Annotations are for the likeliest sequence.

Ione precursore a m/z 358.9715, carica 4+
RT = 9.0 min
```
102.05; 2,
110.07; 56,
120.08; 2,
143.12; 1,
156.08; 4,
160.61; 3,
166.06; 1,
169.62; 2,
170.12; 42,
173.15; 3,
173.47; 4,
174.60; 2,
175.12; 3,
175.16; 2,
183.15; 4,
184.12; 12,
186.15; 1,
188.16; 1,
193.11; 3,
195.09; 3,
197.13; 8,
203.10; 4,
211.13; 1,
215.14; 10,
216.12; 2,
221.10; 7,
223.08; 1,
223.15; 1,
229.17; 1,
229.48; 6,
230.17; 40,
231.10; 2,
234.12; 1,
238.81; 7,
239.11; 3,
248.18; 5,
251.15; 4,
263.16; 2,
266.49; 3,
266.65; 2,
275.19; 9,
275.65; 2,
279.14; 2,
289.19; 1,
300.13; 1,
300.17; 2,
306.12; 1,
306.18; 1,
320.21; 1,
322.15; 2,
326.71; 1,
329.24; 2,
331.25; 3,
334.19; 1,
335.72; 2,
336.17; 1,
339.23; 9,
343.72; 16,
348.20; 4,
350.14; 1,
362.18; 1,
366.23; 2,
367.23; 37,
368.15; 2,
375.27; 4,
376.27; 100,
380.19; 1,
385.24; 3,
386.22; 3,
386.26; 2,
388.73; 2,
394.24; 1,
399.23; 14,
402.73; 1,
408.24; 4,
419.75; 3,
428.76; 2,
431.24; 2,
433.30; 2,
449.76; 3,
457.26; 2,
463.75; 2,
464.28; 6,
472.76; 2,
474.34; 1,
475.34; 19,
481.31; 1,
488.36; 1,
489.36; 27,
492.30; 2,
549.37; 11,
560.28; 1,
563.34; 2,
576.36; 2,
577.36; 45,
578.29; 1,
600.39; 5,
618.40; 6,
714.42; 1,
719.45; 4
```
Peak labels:
ion	m/z
y1 +K[TMT6plex]	376.27
y2 +I	489.36
y3 +E	618.40
y4 +T	719.45
y5++ +H	428.76
b1 +[TMT6plex]-H	367.23
b1++	184.12
b2 +P	464.28
b3 +L	577.36
b3++	289.19
b4 +H	714.42
b4+++	238.81
b5++ +T	408.24
b6++ +E	472.76
y3-H2O	600.39
y5-H2O++	419.75
b5-H2O++	399.23
b6-H2O++	463.75
a1	339.23
a3	549.37
int(TE-CO)	203.10
int(HT-H2O)	221.10
int(LH-CO)	223.15
int(TE)	231.10
int(HT)	239.11
int(LH)	251.15
int(PLH)	348.20
int(HTE-H2O)	350.14
int(HTE)	368.15
int(PLHTE)	578.29
imm. E	102.05
imm. H	110.07
cleaved tag	230.17
Plausible peptides:
- [TMT6plex]-HPLHTEIK[TMT6plex] (very high, 99%)
Mods: a TMT 6/10/11-plex tag on the N-terminus and a TMT 6/10/11-plex tag on K8
Calculated mass: 1431.8604 Da
Bonds covered: 7 of 7
Source protein: dual-specificity kinase (CTHT_0051340, G0SDD0)
Protein positions: 1142-1149
Protein's organism: Chaetomium thermophilum
Neutral mass: 1431.857 Da
Order not shown by the fragments: none

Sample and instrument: The sample under study is from Thermochaetoides thermophila. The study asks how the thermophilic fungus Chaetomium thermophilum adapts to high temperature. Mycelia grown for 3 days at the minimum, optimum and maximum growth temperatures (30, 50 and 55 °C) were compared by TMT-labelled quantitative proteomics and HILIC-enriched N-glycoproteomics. Conditions of this sample: strain: CGMCC 3.17990; material: mycelium; medium: CCM medium; time: 3 days growth; temperature: 30, 50 and 55 °C mixed in one TMT set; fraction: 6. Cleavage enzyme: trypsin. Recorded with HCD fragmentation (instrument: Q Exactive Plus).